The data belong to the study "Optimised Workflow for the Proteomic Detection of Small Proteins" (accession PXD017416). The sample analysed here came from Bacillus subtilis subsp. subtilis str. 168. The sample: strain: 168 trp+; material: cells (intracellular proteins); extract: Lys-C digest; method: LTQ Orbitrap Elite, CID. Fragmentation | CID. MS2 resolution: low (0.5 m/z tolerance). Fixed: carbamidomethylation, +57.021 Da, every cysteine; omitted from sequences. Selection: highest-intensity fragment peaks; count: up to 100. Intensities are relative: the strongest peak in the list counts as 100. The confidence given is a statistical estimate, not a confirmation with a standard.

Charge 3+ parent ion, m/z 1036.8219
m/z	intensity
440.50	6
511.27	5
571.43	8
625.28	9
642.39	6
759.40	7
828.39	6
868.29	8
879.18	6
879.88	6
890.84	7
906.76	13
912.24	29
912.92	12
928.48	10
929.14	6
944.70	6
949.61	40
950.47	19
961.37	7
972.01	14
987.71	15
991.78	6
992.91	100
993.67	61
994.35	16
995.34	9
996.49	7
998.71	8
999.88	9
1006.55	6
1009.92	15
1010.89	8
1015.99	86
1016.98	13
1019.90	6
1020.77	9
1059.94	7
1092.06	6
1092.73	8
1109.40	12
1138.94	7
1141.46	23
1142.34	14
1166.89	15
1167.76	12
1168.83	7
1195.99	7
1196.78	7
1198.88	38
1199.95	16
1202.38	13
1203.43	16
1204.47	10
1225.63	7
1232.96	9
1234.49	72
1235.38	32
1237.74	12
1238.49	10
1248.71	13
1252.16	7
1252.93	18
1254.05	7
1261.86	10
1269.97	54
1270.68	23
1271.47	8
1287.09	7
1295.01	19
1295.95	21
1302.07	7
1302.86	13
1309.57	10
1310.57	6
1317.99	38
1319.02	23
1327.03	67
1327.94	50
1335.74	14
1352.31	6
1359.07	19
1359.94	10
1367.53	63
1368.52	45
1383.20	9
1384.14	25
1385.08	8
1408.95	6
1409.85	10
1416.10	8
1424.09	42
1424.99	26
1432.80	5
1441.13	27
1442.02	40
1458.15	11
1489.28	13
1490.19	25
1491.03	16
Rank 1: MPDLNAADVEAAMRM(ox)VEGTARSMGIVIED, 60% / MPDLNAADVEAAM(ox)RMVEGTARSMGIVIED, 40%
Too few site-determining ions to place the modification firmly.
Source protein: Large ribosomal subunit protein uL11 (rplK, Q06796)
Location: 113-141
Precursor neutral mass: 3107.444 Da
Peak assignments for the leading candidate: 1248.71: y12; 991.78: y18²⁺; 1141.46: y21²⁺ +VEA; 1198.88: y22²⁺ +D; 1234.49: y23²⁺ +A; 1269.97: y24²⁺ +A; 1327.03: y25²⁺ +N; 1383.20: y26²⁺ +L; 1441.13: y27²⁺ +D; 1489.28: y28²⁺ +P; 571.43: b5; 642.39: b6 +A; 828.39: b8 +AD; 1009.92: b19²⁺; 1166.89: b22²⁺ +ARS; 1232.96: b23²⁺ +M; 1317.99: b25²⁺ +GI; 1367.53: b26²⁺ +V; 1424.09: b27²⁺ +I; 949.61: b27³⁺; 992.91: b28³⁺ +E; 1109.40: b11-H2O; 1252.16: b24-H2O²⁺; 625.28: b6-NH3 or y12²⁺